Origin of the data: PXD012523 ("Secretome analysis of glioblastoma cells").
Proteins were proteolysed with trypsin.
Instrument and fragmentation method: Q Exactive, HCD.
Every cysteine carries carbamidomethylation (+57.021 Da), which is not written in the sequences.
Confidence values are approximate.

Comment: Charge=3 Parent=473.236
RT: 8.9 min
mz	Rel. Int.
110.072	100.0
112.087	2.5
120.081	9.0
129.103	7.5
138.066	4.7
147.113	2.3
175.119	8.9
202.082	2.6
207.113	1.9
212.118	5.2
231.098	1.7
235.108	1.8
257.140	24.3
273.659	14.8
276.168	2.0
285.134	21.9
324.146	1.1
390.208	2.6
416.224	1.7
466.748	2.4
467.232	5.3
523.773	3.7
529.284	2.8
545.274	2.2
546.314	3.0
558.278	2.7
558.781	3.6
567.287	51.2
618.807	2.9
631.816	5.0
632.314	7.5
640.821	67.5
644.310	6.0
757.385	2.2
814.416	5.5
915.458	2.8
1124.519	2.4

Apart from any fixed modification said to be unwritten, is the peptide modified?
No, there is none to report.

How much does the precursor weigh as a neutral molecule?
Taking the proton mass 1.00728 off the m/z and then multiplying by 3 gives 1416.686 Da.

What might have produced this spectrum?
- HFSNTGLDRNTR - 99%

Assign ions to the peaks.
110.072 imm(H)
112.087 imm(R-NH3)
120.081 imm(F)
175.119 y1
202.082 internal-SN
207.113 internal-FS-CO
235.108 internal-FS
257.140 a2
273.659 y4^2
276.168 y2
285.134 b2
390.208 y3
416.224 y7^2
466.748 y8^2
467.232 p-H2O^3
523.773 y9^2
529.284 y4-NH3
546.314 y4
558.278 y10-H2O^2
558.781 y10-NH3^2
567.287 y10^2
631.816 y11-H2O^2
632.314 y11-NH3^2
640.821 y11^2
644.310 y5-NH3
757.385 y6-NH3
814.416 y7-NH3
915.458 y8-NH3
1124.519 b10-H2O

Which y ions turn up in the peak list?
y1, y2, y3, y4, y7, y8, y9, y10 and y11.